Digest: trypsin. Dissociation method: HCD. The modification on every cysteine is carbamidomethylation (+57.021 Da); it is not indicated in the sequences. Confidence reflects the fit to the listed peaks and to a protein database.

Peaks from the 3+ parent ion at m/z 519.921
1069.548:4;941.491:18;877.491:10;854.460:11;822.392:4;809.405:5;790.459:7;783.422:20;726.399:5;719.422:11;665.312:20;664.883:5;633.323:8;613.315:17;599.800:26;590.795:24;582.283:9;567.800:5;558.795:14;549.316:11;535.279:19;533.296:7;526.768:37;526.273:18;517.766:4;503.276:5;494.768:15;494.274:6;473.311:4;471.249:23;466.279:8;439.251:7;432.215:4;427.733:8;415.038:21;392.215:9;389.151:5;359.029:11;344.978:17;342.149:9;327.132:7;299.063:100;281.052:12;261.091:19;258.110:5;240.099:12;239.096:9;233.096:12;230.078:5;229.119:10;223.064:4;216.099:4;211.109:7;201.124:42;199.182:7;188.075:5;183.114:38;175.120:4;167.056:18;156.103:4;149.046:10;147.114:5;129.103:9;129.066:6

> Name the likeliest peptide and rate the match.
EVMEQSAGIM[Oxidation]YRK (confidence 99%)

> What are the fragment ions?
ion	m/z
a2+	201.124
y9-NH3++	526.768
y10++	599.800
y10-H2O++	590.795
y8++	471.249
y6+	783.422
y9++	535.279
int(ME)	261.091
y8+	941.491
y9-H2O++	526.273
y4+	613.315
int(ME-CO)	233.096
int(EQ-H2O)	240.099
y4-CH4SO+	549.316
y6-CH4SO+	719.422
y7+	854.460
y8-CH4SO+	877.491
b2+	229.119
y1-H2O+	129.103
y6++	392.215
b3-H2O+	342.149
y7++	427.733
y3+	466.279
y8-CH4SO++	439.251
y7-CH4SO+	790.459
b2-H2O+	211.109
int(AG)	129.066
y5+	726.399
y10-CH4SO++	567.800
int(MEQ)	389.151
int(EQ)	258.110
y9-CH4SO++	503.276
y1+	147.114
y9+	1069.548
int(QS)	216.099

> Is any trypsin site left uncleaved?
Cleavage did not occur after R12; the total is 1.

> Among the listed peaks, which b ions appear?
b2.

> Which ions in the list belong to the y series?
y1, y3, y4, y5, y6, y7, y8, y9 and y10.

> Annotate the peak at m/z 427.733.
The identity of the m/z 427.733 peak is y7++: the last 7 residues (AGIMYRK), charge 2+.